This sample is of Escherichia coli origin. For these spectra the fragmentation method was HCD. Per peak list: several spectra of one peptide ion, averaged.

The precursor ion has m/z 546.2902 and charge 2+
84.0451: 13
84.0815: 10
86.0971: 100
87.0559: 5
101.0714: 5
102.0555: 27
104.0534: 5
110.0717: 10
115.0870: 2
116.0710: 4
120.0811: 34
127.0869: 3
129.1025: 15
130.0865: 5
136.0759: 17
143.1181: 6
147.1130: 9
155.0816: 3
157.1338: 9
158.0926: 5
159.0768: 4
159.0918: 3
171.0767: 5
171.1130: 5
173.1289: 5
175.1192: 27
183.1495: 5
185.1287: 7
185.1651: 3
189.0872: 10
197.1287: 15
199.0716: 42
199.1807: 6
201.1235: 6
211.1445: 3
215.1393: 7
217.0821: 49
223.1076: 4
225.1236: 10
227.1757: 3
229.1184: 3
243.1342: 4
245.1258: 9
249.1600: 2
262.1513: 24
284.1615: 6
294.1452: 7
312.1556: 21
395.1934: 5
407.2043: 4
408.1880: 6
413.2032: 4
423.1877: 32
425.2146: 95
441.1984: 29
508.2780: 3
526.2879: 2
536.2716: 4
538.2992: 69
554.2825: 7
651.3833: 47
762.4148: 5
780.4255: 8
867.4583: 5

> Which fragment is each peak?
[(175.1192, "y1"), (262.1513, "y2"), (425.2146, "y3"), (538.2992, "y4"), (651.3833, "y5"), (780.4255, "y6"), (867.4583, "y7"), (225.1236, "b2"), (312.1556, "b3"), (441.1984, "b4"), (554.2825, "b5"), (158.0926, "y1-NH3"), (245.1258, "y2-NH3"), (407.2043, "y3-H2O"), (408.1880, "y3-NH3"), (762.4148, "y6-H2O"), (294.1452, "b3-H2O"), (423.1877, "b4-H2O"), (536.2716, "b5-H2O"), (84.0451, "a1"), (197.1287, "a2"), (284.1615, "a3"), (413.2032, "a4"), (526.2879, "a5"), (173.1289, "int(LS-CO)"), (189.0872, "int(SE-CO)"), (199.0716, "int(SE-H2O)"), (199.1807, "int(LI-CO)"), (201.1235, "int(LS)"), (215.1393, "int(EL-CO)"), (217.0821, "int(SE)"), (227.1757, "int(LI)"), (243.1342, "int(EL)"), (86.0971, "imm. L/I"), (102.0555, "imm. E"), (136.0759, "imm. Y")]

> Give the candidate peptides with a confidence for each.
Q[-17.0265]LSELIYSR
Confidence: 99%
Other contenders: nothing close

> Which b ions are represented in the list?
b2, b3, b4 and b5.

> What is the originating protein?
Methionine--tRNA ligase (metG, P00959), residues 105 to 113.